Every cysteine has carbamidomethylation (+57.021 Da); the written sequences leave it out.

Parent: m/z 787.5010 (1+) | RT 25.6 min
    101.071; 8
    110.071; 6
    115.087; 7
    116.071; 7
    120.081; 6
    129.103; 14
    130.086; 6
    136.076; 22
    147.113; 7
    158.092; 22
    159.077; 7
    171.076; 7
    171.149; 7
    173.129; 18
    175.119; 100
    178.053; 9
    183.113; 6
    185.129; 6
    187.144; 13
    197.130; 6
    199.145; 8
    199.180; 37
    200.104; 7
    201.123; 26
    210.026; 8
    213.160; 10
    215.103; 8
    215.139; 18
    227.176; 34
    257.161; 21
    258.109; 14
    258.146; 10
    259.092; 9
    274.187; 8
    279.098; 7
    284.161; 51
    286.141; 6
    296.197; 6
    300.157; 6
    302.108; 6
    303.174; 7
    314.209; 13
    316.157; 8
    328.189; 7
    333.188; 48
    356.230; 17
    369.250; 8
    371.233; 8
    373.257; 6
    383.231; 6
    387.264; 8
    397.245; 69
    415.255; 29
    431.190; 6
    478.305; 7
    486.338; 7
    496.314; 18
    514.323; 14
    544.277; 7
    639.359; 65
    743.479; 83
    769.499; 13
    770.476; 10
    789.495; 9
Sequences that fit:
  TVTIVVR (prob. 0.99)
PTMs: none | Elemental formula: C35H66N10O10 | Explained intensity: 32% | Cleavages seen: 5 of 6 | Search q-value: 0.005 | Protein's organism: Mus musculus | Precursor neutral mass: 786.494 Da
Peak labels:
a2: 173.129
y1: 175.119
b2: 201.123
y2: 274.187
int. VTI-H2O: 296.197
int. VTI: 314.209
y3: 373.257
b4-H2O: 397.245
b4: 415.255
y4: 486.338
b5-H2O: 496.314
b5: 514.323
prec-H2O: 769.499
prec-NH3: 770.476

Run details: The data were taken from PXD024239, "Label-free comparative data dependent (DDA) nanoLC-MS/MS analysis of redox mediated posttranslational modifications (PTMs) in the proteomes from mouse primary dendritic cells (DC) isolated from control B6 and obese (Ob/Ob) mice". This one is from Mus musculus. The sample was digested using trypsin. Recorded on Q Exactive HF.